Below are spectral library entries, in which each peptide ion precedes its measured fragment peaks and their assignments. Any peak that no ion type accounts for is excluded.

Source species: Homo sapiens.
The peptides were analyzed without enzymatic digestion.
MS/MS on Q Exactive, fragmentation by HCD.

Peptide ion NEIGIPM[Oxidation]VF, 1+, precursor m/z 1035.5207
86.097 = 10 (immonium L/I)
120.081 = 4 (immonium F)
244.093 = 6 (b2)
344.164 = 25 (internal PM[Oxidation]V)
357.176 = 5 (b3)
412.190 = 3 (y3)
414.198 = 18 (b4)
445.245 = 10 (y4-CH4SO)
499.287 = 4 (a5)
509.243 = 100 (y4)
527.283 = 4 (b5)
Certainty: near certain, 99%

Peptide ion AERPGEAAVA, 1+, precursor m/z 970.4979
357.188 = 100 (b3)
614.316 = 40 (y7)
623.276 = 11 (b6-NH3)
640.305 = 78 (b6)
765.358 = 27 (b8-NH3)
770.417 = 63 (y8)
864.430 = 13 (b9-NH3)
881.446 = 42 (b9)
899.461 = 55 (y9)
Certainty: near certain, 99%

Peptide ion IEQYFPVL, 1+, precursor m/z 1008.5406
70.066 = 30 (immonium P)
86.097 = 63 (immonium L/I)
101.071 = 21 (immonium Q)
120.081 = 34 (immonium F)
243.134 = 32 (b2)
328.223 = 94 (y3)
371.193 = 100 (b3)
403.161 = 39 (internal EQY-H2O)
421.172 = 26 (internal EQY)
439.199 = 27 (internal QYF)
475.292 = 61 (y4)
506.262 = 23 (a4)
534.258 = 51 (b4)
568.241 = 25 (internal EQYF)
653.329 = 26 (a5)
681.325 = 36 (b5)
Certainty: near certain, 99%